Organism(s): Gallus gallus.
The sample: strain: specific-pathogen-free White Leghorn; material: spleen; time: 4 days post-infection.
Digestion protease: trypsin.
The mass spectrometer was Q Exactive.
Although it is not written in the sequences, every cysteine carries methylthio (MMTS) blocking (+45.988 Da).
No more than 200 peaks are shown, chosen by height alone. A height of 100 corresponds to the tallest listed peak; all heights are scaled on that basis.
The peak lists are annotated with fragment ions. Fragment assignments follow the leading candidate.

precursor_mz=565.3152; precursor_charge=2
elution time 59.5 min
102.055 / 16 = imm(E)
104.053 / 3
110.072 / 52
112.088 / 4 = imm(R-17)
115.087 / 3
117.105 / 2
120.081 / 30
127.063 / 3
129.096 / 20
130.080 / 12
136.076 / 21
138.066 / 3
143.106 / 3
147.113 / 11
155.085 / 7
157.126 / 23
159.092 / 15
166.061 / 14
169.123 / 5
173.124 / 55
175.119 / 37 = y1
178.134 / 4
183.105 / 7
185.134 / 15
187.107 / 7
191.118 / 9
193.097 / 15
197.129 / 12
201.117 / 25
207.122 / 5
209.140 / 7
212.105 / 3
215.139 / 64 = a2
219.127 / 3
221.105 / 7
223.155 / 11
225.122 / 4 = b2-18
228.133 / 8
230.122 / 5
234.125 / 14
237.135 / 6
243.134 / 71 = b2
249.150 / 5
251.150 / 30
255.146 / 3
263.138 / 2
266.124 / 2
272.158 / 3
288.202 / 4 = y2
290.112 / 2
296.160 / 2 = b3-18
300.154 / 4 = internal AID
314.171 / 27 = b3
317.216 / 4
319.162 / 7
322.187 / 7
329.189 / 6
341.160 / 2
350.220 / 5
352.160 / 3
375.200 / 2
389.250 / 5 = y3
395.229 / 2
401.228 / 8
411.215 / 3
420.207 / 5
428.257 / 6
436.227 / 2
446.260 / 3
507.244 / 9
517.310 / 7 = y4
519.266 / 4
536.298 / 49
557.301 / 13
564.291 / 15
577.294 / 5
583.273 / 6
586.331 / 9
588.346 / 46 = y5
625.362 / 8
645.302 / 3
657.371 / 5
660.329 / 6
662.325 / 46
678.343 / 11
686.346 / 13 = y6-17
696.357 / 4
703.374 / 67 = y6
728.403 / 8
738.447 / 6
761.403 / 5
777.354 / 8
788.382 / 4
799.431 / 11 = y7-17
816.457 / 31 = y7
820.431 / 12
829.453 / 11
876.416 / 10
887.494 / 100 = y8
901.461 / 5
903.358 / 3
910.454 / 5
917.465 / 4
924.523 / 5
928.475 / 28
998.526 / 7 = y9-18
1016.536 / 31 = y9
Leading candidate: IEAIDAQTIR (0.99)
Modifications: none
Formula: C48H84N14O17
Calculated monoisotopic mass: 1128.6139 Da
Precursor error: +1.7 ppm
Explained intensity: 39%
Backbone bonds with an ion: 9 of 9
Protein match: Mitochondrial-processing peptidase subunit beta (PMPCB, A0A8V0XXZ6)
Organism: Gallus gallus
Observed mass: 1128.616 Da